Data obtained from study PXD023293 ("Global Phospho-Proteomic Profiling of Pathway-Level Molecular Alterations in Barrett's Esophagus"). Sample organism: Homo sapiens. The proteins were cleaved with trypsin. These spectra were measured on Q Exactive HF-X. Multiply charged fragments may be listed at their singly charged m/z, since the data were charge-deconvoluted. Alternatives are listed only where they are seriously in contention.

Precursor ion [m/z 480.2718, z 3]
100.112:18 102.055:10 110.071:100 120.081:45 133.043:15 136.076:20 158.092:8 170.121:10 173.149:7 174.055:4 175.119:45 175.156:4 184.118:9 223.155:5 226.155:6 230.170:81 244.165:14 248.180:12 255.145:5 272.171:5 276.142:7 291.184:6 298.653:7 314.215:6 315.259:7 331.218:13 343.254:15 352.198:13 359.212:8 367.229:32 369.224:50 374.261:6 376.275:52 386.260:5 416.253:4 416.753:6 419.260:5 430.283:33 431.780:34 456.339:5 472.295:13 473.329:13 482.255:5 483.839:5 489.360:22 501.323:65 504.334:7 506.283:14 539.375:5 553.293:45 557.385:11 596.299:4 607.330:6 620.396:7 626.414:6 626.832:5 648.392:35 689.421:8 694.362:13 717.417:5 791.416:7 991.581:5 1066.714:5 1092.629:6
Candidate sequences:
* (tmt)-TVAFPSTHPPR (firm)
Modified residues: a TMT 6/10/11-plex tag on the N-terminus
Mass error: +0.3 ppm
Matched intensity: 53%
Cleavages seen: 10 of 10
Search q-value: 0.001
Protein: E1A-binding protein p400 (EP400, Q96L91)
Interpreted peaks:
m/z 110.071: Imm-H
m/z 120.081: Imm-F
m/z 158.092: y1-NH3
m/z 175.119: y1
m/z 230.170: tag ion
m/z 255.145: y2-NH3
m/z 272.171: y2
m/z 331.218: b1
m/z 352.198: y3-NH3
m/z 369.224: y3
m/z 430.283: b2
m/z 473.329: a3
m/z 501.323: b3
m/z 506.283: y4
m/z 607.330: y5
m/z 620.396: a4
m/z 648.392: b4
m/z 694.362: y6
m/z 791.416: y7